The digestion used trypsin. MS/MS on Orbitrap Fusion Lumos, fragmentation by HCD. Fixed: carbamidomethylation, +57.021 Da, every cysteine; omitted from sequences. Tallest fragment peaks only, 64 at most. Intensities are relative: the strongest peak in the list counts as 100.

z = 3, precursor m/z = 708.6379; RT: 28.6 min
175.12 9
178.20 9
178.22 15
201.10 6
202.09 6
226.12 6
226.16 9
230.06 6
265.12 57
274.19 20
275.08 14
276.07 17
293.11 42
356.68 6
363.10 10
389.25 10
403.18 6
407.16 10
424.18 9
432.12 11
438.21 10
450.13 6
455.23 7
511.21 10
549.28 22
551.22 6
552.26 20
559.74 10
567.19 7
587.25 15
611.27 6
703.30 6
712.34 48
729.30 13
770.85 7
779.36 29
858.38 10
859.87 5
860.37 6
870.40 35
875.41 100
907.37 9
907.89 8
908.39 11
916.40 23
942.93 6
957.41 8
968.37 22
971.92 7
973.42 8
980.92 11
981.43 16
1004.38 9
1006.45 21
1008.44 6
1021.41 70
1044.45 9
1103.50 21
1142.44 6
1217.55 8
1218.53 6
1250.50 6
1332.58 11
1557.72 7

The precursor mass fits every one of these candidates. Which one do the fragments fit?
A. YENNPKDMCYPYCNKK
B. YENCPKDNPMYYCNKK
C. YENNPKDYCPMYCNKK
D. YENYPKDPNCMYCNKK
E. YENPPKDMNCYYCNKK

B fits best.

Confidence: high, 99%
Marked peaks: 226.16 is PK internal; 265.12 is a2; 275.08 is NC internal; 293.11 is b2; 356.68 is y5^2; 389.25 is y3; 403.18 is CNK internal; 407.16 is b3; 438.21 is y6^2; 455.23 is PKDN internal; 511.21 is b8^2; 549.28 is y4; 551.22 is b9-NH3^2; 552.26 is y8^2; 559.74 is b9^2; 567.19 is b4; 611.27 is y14^3; 712.34 is y5; 770.85 is y12-NH3^2; 779.36 is y12^2; 858.38 is y6-NH3; 875.41 is y6; 907.37 is b7; 907.89 is y14-NH3^2; 908.39 is y14-NH3^2+i; 916.40 is y14^2; 971.92 is y15-H2O^2; 980.92 is y15^2; 981.43 is y15^2+i; 1004.38 is b8-NH3; 1006.45 is y7; 1021.41 is b8; 1103.50 is y8; 1217.55 is y9; 1332.58 is y10; 1557.72 is y12